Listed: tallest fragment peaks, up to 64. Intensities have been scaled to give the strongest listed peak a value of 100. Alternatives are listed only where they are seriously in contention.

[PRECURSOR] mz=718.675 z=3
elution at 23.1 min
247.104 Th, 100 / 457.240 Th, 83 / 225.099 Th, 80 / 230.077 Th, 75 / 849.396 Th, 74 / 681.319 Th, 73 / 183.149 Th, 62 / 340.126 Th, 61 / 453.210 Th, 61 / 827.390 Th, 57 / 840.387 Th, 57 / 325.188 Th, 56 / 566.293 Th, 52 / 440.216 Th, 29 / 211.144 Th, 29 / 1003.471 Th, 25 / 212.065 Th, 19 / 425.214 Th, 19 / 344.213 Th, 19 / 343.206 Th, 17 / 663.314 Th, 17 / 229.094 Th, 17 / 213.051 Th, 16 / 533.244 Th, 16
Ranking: {"HSDIIDQKTEEHYTPLNN": "90%"}
Modified residues: none | Formula: C92H140N26O34 | Calculated mass: 2153.0025 Da | Matched intensity: 80% | Cleavages seen: 7 of 17 | Species: Caulobacter vibrioides | Specificity: one end was not made by the enzyme | Residues whose order the peaks leave open: H1-S2, Q7-T14, P15-L16
Annotation:
y(2)+: 247.104
y(4)+: 457.240
b(2)+: 225.099
b(3)+: 340.126
b(4)+: 453.210
b(5)+: 566.293
b(6)+: 681.319
b(14)++: 849.396
y(2)-H2O+: 229.094
y(2)-NH3+: 230.077
y(4)-NH3+: 440.216
b(6)-H2O+: 663.314
a(4)+: 425.214
int. PL-CO: 183.149
int. PL: 211.144
int. PLN: 325.188

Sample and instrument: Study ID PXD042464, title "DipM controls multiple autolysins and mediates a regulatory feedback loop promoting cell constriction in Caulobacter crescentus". Species of origin: Caulobacter vibrioides. The sample: strain: NA1000 derivative; material: cells; extract: anti-FLAG co-immunoprecipitation after formaldehyde crosslinking. Enzymatic digestion was performed using trypsin. Peptides were fragmented with HCD and the spectra were recorded on Q Exactive Plus.